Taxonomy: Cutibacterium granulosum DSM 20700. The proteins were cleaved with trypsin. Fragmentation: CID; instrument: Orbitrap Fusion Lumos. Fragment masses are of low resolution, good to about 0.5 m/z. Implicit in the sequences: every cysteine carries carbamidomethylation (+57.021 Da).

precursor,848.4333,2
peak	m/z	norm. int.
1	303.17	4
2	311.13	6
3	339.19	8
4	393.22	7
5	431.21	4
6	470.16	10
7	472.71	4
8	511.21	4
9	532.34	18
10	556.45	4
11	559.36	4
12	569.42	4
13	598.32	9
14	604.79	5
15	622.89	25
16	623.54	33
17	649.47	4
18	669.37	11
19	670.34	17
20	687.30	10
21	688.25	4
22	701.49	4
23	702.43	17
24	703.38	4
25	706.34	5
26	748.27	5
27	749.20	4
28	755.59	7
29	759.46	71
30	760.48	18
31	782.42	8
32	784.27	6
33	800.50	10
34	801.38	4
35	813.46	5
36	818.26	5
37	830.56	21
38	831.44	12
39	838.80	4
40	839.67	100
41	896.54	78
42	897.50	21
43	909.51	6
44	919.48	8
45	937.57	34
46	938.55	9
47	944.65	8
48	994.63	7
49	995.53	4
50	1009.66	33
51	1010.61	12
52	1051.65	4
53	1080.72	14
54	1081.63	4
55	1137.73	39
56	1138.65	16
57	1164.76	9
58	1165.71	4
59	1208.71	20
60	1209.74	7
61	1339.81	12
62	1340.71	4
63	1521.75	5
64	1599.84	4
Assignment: EAGVMAGALHGGLTQGAR
Reliability: very strong, 99%
Modifications: none
Formula: C70H118N24O23S
Calculated mass: 1694.8522 Da
Mass error: -0.1 ppm
Intensity explained: 79%
Cleavages seen: 13 of 17
Fragment assignments:
303.17 y3
431.21 y4
532.34 y5
702.43 y7
759.46 y8
896.54 y9
1009.66 y10
1080.72 y11
1137.73 y12
569.42 y12²⁺
1208.71 y13
1339.81 y14
559.36 b6
687.30 b8
800.50 b9
937.57 b10
994.63 b11
1051.65 b12
1164.76 b13
1521.75 b17
339.19 b4-H2O
470.16 b5-H2O
598.32 b7-H2O
669.37 b8-H2O
782.42 b9-H2O
919.48 b10-H2O
909.51 a10
670.34 y14²⁺ or b8-NH3
839.67 precursor-H2O²⁺
688.25 b8 iso1
703.38 y7 iso1
760.48 y8 iso1
801.38 b9 iso1
897.50 y9 iso1
938.55 b10 iso1
995.53 b11 iso1
1010.61 y10 iso1
1081.63 y11 iso1
1138.65 y12 iso1
1165.71 b13 iso1
1209.74 y13 iso1
1340.71 y14 iso1